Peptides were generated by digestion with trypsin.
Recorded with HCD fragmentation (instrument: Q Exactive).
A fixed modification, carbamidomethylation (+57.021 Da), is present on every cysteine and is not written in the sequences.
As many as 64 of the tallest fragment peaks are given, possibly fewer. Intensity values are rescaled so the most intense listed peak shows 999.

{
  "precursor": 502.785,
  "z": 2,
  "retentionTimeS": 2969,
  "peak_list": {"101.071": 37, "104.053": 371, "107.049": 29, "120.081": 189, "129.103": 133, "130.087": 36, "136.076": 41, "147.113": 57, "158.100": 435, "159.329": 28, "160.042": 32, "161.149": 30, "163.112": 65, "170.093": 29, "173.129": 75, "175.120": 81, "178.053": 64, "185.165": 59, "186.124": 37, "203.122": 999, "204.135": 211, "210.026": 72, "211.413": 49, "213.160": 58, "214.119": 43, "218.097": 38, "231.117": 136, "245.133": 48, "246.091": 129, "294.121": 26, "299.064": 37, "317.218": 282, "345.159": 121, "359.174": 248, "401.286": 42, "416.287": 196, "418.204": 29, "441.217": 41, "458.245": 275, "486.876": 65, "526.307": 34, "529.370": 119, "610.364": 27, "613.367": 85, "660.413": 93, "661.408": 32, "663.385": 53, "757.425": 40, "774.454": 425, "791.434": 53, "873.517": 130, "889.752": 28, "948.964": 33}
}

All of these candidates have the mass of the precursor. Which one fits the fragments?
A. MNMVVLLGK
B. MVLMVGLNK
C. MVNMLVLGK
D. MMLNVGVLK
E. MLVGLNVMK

The answer is C. b and y ion matches: 6 for A, 4 for B, 10 for C, 3 for D and 3 for E.

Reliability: confident
Ion assignments:
- y1, 147.113
- y2, 204.135
- y3, 317.218
- y4, 416.287
- y5, 529.370
- y6, 660.413
- y7, 774.454
- y8, 873.517
- b2, 231.117
- b3, 345.159
- y1-H2O, 129.103
- y1-NH3, 130.087
- y2-H2O, 186.124
- y7-NH3, 757.425
- a2, 203.122
- int LV-CO, 185.165
- int LV, 213.160
- int VN, 214.119
- int NM-CO, 218.097
- int ML, 245.133
- int NM, 246.091
- int NML, 359.174
- int VNML, 458.245
- immonium M, 104.053